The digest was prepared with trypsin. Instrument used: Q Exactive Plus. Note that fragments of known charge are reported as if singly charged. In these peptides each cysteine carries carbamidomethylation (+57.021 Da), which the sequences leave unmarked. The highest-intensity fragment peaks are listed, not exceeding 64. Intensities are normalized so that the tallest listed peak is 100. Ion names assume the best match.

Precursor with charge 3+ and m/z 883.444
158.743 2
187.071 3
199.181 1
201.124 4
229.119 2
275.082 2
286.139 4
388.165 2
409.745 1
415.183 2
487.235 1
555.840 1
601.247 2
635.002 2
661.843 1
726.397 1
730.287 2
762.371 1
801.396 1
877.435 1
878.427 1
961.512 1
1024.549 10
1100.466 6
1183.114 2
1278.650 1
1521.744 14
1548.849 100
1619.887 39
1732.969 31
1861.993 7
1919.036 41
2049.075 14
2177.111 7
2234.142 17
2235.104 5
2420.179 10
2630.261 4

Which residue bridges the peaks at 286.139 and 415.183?
The distance between the peaks is 129.044, which fits the residue mass of glutamate (E), 129.043.

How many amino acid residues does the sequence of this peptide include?
A total of 25 residues.

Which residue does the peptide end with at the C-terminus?
Arginine (R).

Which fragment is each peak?
y10++: 555.840
y13++: 726.397
y14+: 1548.849
y15+: 1619.887
y16+: 1732.969
y17+: 1861.993
y18+: 1919.036
y19++: 1024.549
y20+: 2177.111
y21+: 2234.142
y23+: 2420.179
b2+: 229.119
b3+: 286.139
b4+: 415.183
b6+: 601.247
b7+: 730.287
b11+: 1100.466
a2+: 201.124
p-H2O+++: 877.435
internal GE: 187.071

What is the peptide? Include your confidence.
DLGEGEEGELAPPEDLLGRPQALSR (near certain)

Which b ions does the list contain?
b2, b3, b4, b6, b7 and b11.

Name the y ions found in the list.
y10, y13, y14, y15, y16, y17, y18, y19, y20, y21 and y23.

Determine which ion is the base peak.
Peak at m/z 1548.849, assigned y14+: the last 14 residues (PPEDLLGRPQALSR), charge 1+.